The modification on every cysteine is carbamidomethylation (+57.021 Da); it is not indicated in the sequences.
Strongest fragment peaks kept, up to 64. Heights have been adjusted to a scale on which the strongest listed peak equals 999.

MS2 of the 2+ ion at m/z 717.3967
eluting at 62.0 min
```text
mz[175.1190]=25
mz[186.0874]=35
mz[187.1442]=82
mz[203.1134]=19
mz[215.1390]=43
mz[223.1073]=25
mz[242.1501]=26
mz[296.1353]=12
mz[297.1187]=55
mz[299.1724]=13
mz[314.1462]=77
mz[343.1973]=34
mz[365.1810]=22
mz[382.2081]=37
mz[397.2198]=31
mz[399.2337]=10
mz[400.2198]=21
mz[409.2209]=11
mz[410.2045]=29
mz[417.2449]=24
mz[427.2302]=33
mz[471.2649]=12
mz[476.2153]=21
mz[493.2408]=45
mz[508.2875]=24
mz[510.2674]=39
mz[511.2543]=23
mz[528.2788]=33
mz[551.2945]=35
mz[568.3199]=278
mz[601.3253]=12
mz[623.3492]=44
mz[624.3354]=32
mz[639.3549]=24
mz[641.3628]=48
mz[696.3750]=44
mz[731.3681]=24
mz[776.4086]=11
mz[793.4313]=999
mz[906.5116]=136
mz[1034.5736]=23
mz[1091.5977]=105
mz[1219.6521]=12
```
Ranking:
1) TLQGQLPGAPPAQR (99%)
Modified residues: none
Calculated mass: 1432.7787 Da
Precursor error: +0.1 ppm
Share of listed intensity explained: 88%
Bonds covered: 10 of 13
Order taken from the database: T1-L2, P11-Q13
Identified fragments: 793.4313 is y8, 568.3199 is y5, 906.5116 is y9, 1091.5977 is y11, 187.1442 is a2, 314.1462 is int(QGQ), 641.3628 is b6, 623.3492 is b6-H2O, 696.3750 is y7, 215.1390 is b2, 510.2674 is b5-H2O, 382.2081 is b4-H2O, 186.0874 is int(QG), 551.2945 is y5-NH3, 343.1973 is b3, 528.2788 is b5, 427.2302 is int(LQGQ), 624.3354 is b6-NH3, 397.2198 is y8^2, 242.1501 is int(LQ), 175.1190 is y1, 639.3549 is y6, 1034.5736 is y10, 511.2543 is b5-NH3, 400.2198 is b4, 299.1724 is int(LQG), 1219.6521 is y12, 471.2649 is y4, 776.4086 is y8-NH3

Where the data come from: Organism of origin: Homo sapiens. Peptides were generated by digestion with trypsin. The technique used to fragment the peptides was HCD.